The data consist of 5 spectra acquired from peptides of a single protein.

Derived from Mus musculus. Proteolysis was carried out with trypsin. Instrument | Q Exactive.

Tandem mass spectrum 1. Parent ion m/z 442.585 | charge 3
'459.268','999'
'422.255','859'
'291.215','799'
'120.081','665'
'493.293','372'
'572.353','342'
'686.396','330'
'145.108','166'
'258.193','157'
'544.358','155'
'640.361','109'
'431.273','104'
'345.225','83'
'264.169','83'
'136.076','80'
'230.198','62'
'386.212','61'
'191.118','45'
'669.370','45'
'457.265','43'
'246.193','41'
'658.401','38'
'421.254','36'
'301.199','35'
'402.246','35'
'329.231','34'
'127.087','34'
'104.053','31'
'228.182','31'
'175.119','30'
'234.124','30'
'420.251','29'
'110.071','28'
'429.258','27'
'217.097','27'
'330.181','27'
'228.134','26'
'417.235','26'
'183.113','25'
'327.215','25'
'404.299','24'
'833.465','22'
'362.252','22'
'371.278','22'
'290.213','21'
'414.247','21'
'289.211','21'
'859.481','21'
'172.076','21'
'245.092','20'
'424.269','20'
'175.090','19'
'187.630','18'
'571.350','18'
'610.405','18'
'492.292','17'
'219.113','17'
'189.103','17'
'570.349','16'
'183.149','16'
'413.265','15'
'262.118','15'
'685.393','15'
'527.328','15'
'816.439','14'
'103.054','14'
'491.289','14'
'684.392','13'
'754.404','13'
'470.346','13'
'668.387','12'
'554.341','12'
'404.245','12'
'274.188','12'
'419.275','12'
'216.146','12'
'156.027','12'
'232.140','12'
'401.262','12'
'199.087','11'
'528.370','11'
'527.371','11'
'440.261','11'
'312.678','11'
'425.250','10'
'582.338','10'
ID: [+144.1021]-LSNLNFAMK[+144.1021], probability 99%
Marked peaks: y1 = 291.215; y2 = 422.255; y3 = 493.293; y4 = 640.361; y5 = 754.404; b1 = 258.193; b2 = 345.225; b3 = 459.268; b4 = 572.353; b5 = 686.396; b6 = 833.465; y1-NH3 = 274.188; y2-H2O = 404.245; b2-H2O = 327.215; b4-H2O = 554.341; b5-H2O = 668.387; b5-NH3 = 669.370; b6-NH3 = 816.439; a1 = 230.198; a3 = 431.273; a4 = 544.358; a5 = 658.401; internal-FA-CO = 191.118; internal-FA = 219.113; internal-NL = 228.134; internal-NF-CO = 234.124; internal-NF = 262.118; imm. M = 104.053; imm. F = 120.081; intact tag = 145.108

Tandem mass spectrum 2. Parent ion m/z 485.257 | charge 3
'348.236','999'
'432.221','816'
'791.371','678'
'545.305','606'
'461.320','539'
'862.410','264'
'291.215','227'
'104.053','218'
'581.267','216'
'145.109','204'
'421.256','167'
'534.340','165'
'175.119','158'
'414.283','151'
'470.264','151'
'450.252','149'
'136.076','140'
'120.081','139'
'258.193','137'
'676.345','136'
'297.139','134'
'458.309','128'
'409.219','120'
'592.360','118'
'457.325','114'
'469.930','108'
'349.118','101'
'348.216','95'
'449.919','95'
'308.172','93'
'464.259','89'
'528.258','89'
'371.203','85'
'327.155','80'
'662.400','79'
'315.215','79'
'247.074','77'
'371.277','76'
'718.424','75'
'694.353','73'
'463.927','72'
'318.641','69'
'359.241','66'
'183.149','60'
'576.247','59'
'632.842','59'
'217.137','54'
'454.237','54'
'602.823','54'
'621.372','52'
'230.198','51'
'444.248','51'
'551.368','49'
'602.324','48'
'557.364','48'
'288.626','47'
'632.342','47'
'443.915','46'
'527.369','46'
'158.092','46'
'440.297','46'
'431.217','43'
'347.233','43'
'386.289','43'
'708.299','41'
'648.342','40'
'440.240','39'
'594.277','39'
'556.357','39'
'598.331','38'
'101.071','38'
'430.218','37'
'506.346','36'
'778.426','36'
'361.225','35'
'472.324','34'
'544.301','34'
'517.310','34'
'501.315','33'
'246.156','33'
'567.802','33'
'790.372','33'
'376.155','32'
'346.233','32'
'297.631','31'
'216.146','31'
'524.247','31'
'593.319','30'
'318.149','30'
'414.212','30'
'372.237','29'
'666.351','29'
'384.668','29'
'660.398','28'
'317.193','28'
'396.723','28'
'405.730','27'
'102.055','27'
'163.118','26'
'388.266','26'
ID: [+144.1021]-ATDIMDAMLGK[+144.1021], probability 99%
Marked peaks: y1 = 291.215; y2 = 348.236; y3 = 461.320; y4 = 592.360; y6 = 778.426; b1 = 216.146; b2 = 317.193; b3 = 432.221; b4 = 545.305; b5 = 676.345; b6 = 791.371; b7 = 862.410; b3-H2O = 414.212; a4 = 517.310; internal-MD = 247.074; imm. M = 104.053; intact tag = 145.109

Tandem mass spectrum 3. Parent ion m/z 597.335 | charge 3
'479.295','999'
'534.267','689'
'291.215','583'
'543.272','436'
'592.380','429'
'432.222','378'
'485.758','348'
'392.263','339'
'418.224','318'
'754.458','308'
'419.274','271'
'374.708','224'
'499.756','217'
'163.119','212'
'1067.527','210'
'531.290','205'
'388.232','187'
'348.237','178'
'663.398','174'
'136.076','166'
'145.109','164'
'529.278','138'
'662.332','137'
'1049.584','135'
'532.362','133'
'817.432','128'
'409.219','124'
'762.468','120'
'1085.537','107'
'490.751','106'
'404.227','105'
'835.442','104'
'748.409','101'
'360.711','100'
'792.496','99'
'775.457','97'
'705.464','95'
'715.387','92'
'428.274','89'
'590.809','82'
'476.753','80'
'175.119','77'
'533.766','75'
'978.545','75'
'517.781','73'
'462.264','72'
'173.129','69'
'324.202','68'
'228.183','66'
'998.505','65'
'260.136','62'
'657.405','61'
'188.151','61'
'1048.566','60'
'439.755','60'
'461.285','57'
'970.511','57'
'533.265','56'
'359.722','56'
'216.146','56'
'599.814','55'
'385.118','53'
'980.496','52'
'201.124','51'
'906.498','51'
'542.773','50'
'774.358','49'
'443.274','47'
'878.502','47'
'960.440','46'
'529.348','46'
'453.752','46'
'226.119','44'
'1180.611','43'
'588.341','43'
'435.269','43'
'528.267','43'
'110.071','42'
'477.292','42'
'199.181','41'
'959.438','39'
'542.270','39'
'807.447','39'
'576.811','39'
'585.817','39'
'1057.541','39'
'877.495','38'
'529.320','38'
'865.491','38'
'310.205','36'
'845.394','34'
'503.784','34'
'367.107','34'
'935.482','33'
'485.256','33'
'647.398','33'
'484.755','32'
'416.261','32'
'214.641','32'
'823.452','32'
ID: [+144.1021]-DK[+144.1021]SESYSLISTK[+144.1021], probability 99%
Marked peaks: y1 = 291.215; y2 = 392.263; y3 = 479.295; y4 = 592.380; y5 = 705.464; y6 = 792.496; b1 = 260.136; b4 = 748.409; b4++ = 374.708; b5 = 835.442; b5++ = 418.224; b6 = 998.505; b6++ = 499.756; b7 = 1085.537; b7++ = 543.272; b8++ = 599.814; y3-H2O = 461.285; y3-NH3 = 462.264; b5-H2O = 817.432; b5-H2O++ = 409.219; b6-H2O = 980.496; b6-H2O++ = 490.751; b7-H2O = 1067.527; b7-H2O++ = 534.267; b8-H2O = 1180.611; b8-H2O++ = 590.809; a5 = 807.447; a6 = 970.511; a7 = 1057.541; internal-SL-CO = 173.129; internal-SL = 201.124; imm. Y = 136.076; intact tag = 145.109

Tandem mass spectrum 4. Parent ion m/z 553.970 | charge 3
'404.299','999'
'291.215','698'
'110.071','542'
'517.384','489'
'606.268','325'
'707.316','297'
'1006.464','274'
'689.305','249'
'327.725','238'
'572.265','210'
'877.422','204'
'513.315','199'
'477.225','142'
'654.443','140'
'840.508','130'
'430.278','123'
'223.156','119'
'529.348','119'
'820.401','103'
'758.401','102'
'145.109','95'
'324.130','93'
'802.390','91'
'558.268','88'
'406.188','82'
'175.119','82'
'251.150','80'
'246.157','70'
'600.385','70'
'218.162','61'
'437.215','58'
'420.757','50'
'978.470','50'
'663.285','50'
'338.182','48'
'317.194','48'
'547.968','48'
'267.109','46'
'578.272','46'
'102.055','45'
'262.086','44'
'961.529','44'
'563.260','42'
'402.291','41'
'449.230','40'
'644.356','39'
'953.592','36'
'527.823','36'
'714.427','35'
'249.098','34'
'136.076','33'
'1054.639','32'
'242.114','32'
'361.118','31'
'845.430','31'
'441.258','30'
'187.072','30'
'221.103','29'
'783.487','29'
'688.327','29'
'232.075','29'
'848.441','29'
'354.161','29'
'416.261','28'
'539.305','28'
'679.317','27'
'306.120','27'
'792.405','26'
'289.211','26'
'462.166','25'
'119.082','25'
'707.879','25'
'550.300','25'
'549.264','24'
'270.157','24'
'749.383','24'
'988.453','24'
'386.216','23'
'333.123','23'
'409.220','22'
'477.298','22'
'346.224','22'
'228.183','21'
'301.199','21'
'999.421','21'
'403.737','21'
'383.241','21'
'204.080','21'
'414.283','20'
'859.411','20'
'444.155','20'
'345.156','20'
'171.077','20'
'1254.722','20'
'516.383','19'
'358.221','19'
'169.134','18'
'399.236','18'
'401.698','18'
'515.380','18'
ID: [+144.1021]-TC[+57.0215]AETLGEHIIK[+144.1021], probability 99%
Marked peaks: y1 = 291.215; y2 = 404.299; y3 = 517.384; y4 = 654.443; y4++ = 327.725; y5 = 783.487; y6 = 840.508; y6++ = 420.757; y7 = 953.592; y7++ = 477.298; y8 = 1054.639; y8++ = 527.823; y10 = 1254.722; y11++ = 707.879; b1 = 246.157; b2 = 406.188; b3 = 477.225; b4 = 606.268; b5 = 707.316; b6 = 820.401; b7 = 877.422; b8 = 1006.464; b9++ = 572.265; y5-H2O++ = 383.241; b5-H2O = 689.305; b6-H2O = 802.390; b7-H2O = 859.411; b8-H2O = 988.453; b9-H2O++ = 563.260; a1 = 218.162; a3 = 449.230; a4 = 578.272; a5 = 679.317; a6 = 792.405; a8 = 978.470; precursor-H2O+++ = 547.968; internal-GE = 187.072; internal-C[+57.0215]A-CO = 204.080; internal-HI-CO = 223.156; internal-C[+57.0215]A = 232.075; internal-EH-H2O = 249.098; internal-HI = 251.150; internal-EH = 267.109; internal-GEH-H2O = 306.120; internal-GEH = 324.130; internal-C[+57.0215]AE = 361.118; internal-LGEH = 437.215; internal-C[+57.0215]AET = 462.166; imm. E = 102.055; imm. H = 110.071; intact tag = 145.109

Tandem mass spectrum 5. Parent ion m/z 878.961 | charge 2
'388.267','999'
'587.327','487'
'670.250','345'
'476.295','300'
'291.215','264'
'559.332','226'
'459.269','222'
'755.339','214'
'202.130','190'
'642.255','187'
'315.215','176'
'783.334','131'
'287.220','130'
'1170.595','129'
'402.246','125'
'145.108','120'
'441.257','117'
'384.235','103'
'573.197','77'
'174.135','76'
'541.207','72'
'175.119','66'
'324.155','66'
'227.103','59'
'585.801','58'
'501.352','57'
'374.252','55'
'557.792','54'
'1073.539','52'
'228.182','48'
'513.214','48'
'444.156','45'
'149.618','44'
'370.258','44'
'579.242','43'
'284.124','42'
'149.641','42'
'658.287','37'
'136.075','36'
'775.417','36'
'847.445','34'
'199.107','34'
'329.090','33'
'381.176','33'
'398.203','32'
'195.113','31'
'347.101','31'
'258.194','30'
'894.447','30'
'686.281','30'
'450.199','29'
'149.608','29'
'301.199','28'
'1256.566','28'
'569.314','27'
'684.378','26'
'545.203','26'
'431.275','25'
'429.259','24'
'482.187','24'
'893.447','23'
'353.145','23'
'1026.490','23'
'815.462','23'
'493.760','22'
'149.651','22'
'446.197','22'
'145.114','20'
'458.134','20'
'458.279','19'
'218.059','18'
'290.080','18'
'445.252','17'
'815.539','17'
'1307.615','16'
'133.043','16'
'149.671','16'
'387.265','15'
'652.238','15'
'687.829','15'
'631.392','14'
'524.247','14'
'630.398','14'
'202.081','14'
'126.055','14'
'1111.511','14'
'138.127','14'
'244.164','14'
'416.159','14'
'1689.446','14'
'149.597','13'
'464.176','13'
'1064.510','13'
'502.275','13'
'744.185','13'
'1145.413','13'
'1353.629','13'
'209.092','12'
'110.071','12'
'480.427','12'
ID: [+144.1021]-GLSGQPPEGC[+57.0215]EIPK[+144.1021], probability 99%
Marked peaks: y1 = 291.215; y2 = 388.267; y3 = 501.352; y4 = 630.398; y6 = 847.445; y8 = 1073.539; y9 = 1170.595; y9++ = 585.801; b1 = 202.130; b2 = 315.215; b3 = 402.246; b4 = 459.269; b5 = 587.327; b6 = 684.378; b11 = 1256.566; y2-H2O = 370.258; b3-H2O = 384.235; b4-H2O = 441.257; b5-H2O = 569.314; b8-NH3 = 893.447; a1 = 174.135; a2 = 287.220; a3 = 374.252; a4 = 431.275; a5 = 559.332; internal-PP = 195.113; internal-PE-CO = 199.107; internal-PE-H2O = 209.092; internal-GC[+57.0215] = 218.059; internal-PE = 227.103; internal-PEG = 284.124; internal-C[+57.0215]E = 290.080; internal-PPE = 324.155; internal-EGC[+57.0215]-H2O = 329.090; internal-EGC[+57.0215] = 347.101; internal-PPEG = 381.176; internal-PEGC[+57.0215] = 444.156; internal-PPEGC[+57.0215] = 541.207; internal-PEGC[+57.0215]E = 573.197; internal-PPEGC[+57.0215]E = 670.250; internal-PEGC[+57.0215]EI = 686.281; imm. C(cam) = 133.043; intact tag = 145.108

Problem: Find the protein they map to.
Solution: A-kinase anchor protein 3 (Akap3, O88987).

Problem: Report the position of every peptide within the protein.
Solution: ATDIMDAMLGK (372-382), DKSESYSLISTK (401-412), LSNLNFAMK (420-428), TCAETLGEHIIK (448-459), GLSGQPPEGCEIPK (754-767).

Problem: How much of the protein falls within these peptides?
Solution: The peptides include 58 of the 864 residues of the protein (7%).